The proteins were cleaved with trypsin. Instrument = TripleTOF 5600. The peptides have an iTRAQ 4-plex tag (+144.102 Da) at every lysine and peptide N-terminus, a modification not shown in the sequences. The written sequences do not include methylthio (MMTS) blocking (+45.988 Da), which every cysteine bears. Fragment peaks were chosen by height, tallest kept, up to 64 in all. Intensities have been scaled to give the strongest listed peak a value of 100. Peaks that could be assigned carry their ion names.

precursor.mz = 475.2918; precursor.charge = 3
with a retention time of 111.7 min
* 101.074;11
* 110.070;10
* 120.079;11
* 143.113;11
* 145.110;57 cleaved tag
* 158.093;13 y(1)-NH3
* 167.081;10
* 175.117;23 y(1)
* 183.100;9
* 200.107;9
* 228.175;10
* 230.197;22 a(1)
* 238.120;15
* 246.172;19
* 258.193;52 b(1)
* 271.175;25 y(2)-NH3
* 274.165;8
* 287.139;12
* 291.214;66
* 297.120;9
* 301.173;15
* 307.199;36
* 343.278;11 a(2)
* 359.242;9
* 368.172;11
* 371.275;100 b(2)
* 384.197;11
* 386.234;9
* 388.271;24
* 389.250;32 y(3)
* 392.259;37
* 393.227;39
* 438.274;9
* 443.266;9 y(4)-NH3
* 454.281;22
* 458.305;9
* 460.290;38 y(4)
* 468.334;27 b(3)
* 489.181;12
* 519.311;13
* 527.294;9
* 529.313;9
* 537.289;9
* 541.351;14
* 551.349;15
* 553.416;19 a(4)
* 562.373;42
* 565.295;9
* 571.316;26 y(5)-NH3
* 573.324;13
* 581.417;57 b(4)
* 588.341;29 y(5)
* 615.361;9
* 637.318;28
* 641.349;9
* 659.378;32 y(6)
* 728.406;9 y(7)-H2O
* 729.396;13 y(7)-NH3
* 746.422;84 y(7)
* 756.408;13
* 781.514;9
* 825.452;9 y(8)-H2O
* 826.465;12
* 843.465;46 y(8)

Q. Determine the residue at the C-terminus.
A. Arginine [R].

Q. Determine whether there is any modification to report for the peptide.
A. Nope.

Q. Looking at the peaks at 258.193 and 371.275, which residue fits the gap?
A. The gap amounts to 113.082; the matching residue is leucine or isoleucine (L/I) at residue mass 113.084.

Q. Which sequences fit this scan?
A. LLPLPSAQATLR [99%]

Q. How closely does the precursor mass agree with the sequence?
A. A theoretical m/z of 475.2966 puts the error at -10.1 ppm.